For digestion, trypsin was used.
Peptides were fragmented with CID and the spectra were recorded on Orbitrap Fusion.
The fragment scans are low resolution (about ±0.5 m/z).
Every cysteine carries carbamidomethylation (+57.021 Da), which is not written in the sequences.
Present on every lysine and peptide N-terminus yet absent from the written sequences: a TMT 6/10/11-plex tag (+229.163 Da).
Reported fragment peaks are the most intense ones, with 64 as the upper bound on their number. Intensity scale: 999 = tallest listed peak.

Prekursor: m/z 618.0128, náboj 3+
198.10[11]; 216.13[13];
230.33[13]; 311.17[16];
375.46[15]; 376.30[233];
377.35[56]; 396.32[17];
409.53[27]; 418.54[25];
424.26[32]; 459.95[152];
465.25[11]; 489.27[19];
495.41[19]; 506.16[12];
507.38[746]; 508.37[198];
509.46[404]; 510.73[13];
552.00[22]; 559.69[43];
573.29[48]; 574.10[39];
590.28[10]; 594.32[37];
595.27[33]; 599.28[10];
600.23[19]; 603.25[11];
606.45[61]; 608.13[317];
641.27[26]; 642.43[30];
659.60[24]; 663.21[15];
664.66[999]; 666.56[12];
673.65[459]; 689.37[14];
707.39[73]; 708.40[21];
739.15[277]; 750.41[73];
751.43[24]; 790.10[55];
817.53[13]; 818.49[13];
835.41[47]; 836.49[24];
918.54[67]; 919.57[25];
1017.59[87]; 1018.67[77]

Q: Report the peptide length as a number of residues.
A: It contains 12 residues.

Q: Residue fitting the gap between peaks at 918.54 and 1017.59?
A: The spacing of 99.05 matches valine (V), whose residue mass is 99.07.

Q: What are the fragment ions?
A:
376.30: y1 +K
507.38: y2 +M
707.39: y4 +SL
835.41: y5 +Q
552.00: y8++ +PAV
750.41: b4
918.54: b6 +PA
459.95: b6++
1017.59: b7 +V
509.46: b7++
673.65: b10++ +QSL
739.15: b11++ +M
608.13: b9-H2O++
664.66: b10-H2O++
377.35: y1 iso1
508.37: y2 iso1
708.40: y4 iso1
751.43: b4 iso1
836.49: y5 iso1
919.57: b6 iso1

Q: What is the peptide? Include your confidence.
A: VNFCPAVQSLMK (confidence 99%)